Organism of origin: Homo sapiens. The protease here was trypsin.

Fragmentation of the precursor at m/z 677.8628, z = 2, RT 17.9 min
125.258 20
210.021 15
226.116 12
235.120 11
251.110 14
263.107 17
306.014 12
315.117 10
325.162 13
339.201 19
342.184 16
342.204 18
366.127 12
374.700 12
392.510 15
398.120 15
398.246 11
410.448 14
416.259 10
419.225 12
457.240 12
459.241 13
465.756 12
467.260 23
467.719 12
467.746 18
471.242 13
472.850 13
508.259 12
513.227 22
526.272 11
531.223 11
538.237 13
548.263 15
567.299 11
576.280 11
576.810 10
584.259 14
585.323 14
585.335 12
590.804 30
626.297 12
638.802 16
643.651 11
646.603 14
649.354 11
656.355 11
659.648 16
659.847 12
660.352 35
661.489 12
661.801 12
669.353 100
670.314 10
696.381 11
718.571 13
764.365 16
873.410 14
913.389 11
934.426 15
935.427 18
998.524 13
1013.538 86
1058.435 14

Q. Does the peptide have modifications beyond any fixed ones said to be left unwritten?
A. Yes, modified as follows: carbamidomethylation on the N-terminus.

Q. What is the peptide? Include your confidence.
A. [Carbamidomethyl]-QRPQATAEQIR (0.90)

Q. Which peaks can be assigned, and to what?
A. 416.259: y3 | 1013.538: y9 | 585.323: y10++ | 342.184: b2 | 567.299: b4 | 590.804: b10++ | 398.246: y3-H2O | 576.810: y10-NH3++ | 325.162: b2-NH3 | 669.353: p-NH3++

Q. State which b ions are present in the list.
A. b2, b4 and b10.

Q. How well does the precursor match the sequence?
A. That is an error of -0.2 ppm, since the calculated m/z is 677.8629.

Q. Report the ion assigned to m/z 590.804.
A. m/z 590.804 is due to b10++, that is, the first 10 residues (QRPQATAEQI), charge 2+.